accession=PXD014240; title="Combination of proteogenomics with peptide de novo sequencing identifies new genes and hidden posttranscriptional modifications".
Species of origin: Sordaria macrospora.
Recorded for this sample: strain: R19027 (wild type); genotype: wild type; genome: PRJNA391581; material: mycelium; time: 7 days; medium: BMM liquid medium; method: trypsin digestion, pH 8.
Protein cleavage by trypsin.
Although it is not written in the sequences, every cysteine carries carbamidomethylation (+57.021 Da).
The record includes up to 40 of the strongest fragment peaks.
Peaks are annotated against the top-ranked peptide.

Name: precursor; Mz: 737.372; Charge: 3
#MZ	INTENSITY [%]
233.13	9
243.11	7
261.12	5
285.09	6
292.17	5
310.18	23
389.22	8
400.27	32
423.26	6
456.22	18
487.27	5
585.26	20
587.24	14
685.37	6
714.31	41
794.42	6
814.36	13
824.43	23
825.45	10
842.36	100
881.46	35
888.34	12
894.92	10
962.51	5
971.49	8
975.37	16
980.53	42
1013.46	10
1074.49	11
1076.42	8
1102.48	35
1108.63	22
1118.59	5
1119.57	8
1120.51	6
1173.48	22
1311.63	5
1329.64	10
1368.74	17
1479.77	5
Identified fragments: 310.18 (y2) | 423.26 (y3) | 794.42 (y6) | 881.46 (y7) | 980.53 (y8) | 1108.63 (y9) | 1368.74 (y11) | 456.22 (b4) | 585.26 (b5) | 714.31 (b6) | 842.36 (b7) | 1102.48 (b9) | 1329.64 (b11) | 292.17 (y2-H2O) | 962.51 (y8-H2O) | 1479.77 (y12-NH3) | 1311.63 (b11-H2O) | 814.36 (a7) | 1074.49 (a9) | 233.13 (internal-PY-CO) | 261.12 (internal-PY) | 389.22 (internal-PYK)
Likeliest peptide: RSPDEEQPYKVSLEELYK - 0.99
Modifications: none; Share of listed intensity explained: 68%; Bonds covered: 10 of 17; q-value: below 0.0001; Source protein: Uncharacterized protein (SMACR_01899, A0A8S8ZZM3); Neutral mass: 2209.094 Da